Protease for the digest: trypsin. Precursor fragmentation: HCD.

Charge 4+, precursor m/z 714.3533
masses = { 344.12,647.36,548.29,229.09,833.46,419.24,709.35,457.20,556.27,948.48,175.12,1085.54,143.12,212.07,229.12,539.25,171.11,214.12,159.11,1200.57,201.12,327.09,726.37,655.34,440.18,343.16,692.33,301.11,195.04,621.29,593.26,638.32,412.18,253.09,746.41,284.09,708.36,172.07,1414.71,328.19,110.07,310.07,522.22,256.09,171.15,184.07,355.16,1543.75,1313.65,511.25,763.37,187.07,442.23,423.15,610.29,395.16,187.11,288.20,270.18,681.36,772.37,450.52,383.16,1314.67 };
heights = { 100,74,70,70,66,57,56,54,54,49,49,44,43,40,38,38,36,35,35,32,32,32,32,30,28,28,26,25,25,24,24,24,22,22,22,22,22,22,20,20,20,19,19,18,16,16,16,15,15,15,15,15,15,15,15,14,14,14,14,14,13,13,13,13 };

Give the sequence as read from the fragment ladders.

The precursor ion (m/z 714.3533, charge 4+) has a neutral mass of 2853.384 Da.

y series, read from the C-terminus, beginning at water plus a proton (19.018):
y1 175.12: +156.10 = R
y2 288.20: +113.08 = L/I
y3 419.24: +131.04 = M
y4 548.29: +129.05 = E
y5 647.36: +99.07 = V
y7 833.46: +186.10 = tentatively S + V, order unknown
y8 948.48: +115.02 = D
y9 1085.54: +137.06 = H
y10 1200.57: +115.03 = D
y11 1313.65: +113.08 = L/I
y12 1414.71: +101.06 = T
y13 1543.75: +129.04 = E
Gap between the last y ion and the whole peptide (MH+): 1310.64 = a gap, left open

From the N-terminus, the b series, with one proton (1.007) as its origin:
b2 229.09: +228.08 = tentatively M + P, or N + N, order unknown
b3 344.12: +115.03 = D
b4 457.20: +113.08 = L/I
b5 556.27: +99.07 = V
b6 655.34: +99.07 = V
b7 726.37: +71.03 = A

From b 726.37, y 1543.75 and the neutral mass: 585.28 = a gap, left open

Result: {228.08}DLVVA{585.28}ETLDHD{186.10}VEMLR, incomplete where a mass is shown. I and L are not distinguished.

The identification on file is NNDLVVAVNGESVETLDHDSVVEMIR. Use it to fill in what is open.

228.08 Da is NN, whose residues add up to 228.086.
585.28 Da is VNGESV, whose residues add up to 585.276.
186.10 Da is SV, whose residues add up to 186.100.
Calculated mass 2853.381 Da; observed 2853.384 Da.

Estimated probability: 0.99
Marked peaks: b3 at 344.12; y5 at 647.36; y4 at 548.29; b2 at 229.09; y7 at 833.46; y3 at 419.24; b7-NH3 at 709.35; b4 at 457.20; b5 at 556.27; y8 at 948.48; y1 at 175.12; y9 at 1085.54; int(VA-CO) at 143.12; b2-NH3 at 212.07; int(DL) at 229.12; b5-NH3 at 539.25; int(VA) at 171.11; int(VN) at 214.12; int(SV-CO) at 159.11; y10 at 1200.57; int(DL-CO) at 201.12; b3-NH3 at 327.09; b7 at 726.37; b6 at 655.34; b4-NH3 at 440.18; int(NDL) at 343.16; int(NGE) at 301.11; b6-NH3 at 638.32; int(DH) at 253.09; int(NG) at 172.07; y12 at 1414.71; int(DLV) at 328.19; immonium H at 110.07; y13 at 1543.75; y11 at 1313.65; y13-H2O++ at 763.37; int(GE) at 187.07; int(NDLV) at 442.23; int(SV) at 187.11; y2 at 288.20; int(VVA) at 270.18; y13++ at 772.37